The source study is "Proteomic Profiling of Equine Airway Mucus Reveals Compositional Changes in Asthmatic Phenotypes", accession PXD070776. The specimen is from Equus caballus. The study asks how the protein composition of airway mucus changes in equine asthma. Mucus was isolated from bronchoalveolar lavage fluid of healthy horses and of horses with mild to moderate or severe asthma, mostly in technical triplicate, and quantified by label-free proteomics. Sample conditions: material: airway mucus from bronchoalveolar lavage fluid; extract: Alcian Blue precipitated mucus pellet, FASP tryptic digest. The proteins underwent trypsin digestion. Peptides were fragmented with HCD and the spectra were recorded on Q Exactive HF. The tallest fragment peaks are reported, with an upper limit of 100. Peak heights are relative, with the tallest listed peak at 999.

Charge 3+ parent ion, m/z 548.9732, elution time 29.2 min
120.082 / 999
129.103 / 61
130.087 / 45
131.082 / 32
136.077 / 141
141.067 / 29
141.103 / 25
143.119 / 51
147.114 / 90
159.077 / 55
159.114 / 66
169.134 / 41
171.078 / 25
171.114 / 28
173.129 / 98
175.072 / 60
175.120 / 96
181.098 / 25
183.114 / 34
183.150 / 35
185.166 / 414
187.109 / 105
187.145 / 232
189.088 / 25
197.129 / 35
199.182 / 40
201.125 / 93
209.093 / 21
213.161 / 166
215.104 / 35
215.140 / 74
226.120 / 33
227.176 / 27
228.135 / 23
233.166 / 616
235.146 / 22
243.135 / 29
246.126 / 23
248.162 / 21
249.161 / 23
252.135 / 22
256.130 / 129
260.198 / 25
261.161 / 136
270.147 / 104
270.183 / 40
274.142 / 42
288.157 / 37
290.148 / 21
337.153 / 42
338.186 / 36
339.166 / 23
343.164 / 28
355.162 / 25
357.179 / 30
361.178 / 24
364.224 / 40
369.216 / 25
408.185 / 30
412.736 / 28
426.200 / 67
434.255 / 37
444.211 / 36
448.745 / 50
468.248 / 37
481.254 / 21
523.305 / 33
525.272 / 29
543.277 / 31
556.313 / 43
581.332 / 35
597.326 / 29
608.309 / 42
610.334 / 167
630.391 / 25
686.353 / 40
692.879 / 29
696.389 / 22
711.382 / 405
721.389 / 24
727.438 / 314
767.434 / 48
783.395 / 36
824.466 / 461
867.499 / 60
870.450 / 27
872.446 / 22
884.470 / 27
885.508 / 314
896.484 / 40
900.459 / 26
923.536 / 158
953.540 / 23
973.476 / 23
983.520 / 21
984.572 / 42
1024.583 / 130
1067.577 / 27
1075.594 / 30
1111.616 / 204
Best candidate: FLSSVSTVLTSK(cam)YR
Match confidence: strong, 90%
Runners-up: none
Elemental formula: C74H121N19O23; Theoretical neutral mass: 1643.8883 Da; Backbone bonds with an ion: 10 of 13; Neutral mass: 1643.898 Da; Stretches of unproven order: F1-L2, S3-V5
Peak labels:
y1 +R 175.120
y2 +Y 338.186
y3 +K(cam) 523.305
y4 +S 610.334
y5 +T 711.382
y6 +L 824.466
y6++ 412.736
y7 +V 923.536
y8 +T 1024.583
y9 +S 1111.616
y9++ 556.313
y12++ +SSV 692.879
b2 +FL 261.161
a2 233.166
SV-CO internal 159.114
ST-H2O internal 171.078
LS-CO internal 173.129
SS internal 175.072
LS-H2O internal 183.114
VL-CO internal 185.166
SV internal 187.109
LT-CO internal 187.145
ST internal 189.088
LT-H2O internal 197.129
LS internal 201.125
VL internal 213.161
LT internal 215.140
SSV-H2O internal 256.130
LSS-H2O internal 270.147
SSV internal 274.142
LSS internal 288.157
Imm-F 120.082
Imm-Y 136.077